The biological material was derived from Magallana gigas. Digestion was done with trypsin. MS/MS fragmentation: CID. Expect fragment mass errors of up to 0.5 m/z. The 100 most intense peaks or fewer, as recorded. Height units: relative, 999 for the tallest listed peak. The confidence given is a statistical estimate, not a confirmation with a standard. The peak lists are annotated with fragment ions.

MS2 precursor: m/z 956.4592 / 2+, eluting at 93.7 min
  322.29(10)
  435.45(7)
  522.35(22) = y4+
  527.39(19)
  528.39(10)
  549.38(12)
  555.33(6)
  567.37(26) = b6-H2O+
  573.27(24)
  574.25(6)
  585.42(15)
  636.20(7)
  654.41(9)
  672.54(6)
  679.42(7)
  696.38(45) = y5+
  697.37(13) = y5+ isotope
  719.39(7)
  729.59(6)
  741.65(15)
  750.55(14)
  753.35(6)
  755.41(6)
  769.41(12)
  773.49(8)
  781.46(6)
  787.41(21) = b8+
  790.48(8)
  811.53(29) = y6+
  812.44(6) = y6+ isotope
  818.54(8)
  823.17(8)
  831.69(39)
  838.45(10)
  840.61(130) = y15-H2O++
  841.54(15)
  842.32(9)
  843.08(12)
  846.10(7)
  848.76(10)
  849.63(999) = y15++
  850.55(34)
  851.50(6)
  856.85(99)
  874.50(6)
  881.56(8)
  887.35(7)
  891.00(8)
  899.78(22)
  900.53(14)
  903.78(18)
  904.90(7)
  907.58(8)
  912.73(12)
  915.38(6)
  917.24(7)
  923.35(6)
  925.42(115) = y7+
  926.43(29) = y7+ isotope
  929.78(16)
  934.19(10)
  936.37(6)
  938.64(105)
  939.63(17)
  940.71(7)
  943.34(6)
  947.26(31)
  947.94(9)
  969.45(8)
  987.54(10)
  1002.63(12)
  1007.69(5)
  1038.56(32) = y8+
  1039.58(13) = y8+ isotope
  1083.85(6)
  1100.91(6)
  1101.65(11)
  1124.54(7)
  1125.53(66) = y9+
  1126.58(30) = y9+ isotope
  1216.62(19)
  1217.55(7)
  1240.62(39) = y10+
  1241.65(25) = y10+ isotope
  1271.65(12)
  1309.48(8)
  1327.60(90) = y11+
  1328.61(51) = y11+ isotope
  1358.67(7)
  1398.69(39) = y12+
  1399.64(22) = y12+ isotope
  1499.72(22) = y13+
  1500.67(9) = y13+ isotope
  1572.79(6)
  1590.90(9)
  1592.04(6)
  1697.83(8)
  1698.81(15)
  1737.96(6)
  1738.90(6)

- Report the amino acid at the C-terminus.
  R, arginine.

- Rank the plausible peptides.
  LTPTTASDSINDC(+71.04)SIFR (highly likely, 90%)

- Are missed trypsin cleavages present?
  No site was missed.

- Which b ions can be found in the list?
  b8.

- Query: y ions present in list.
  y4, y5, y6, y7, y8, y9, y10, y11, y12, y13 and y15.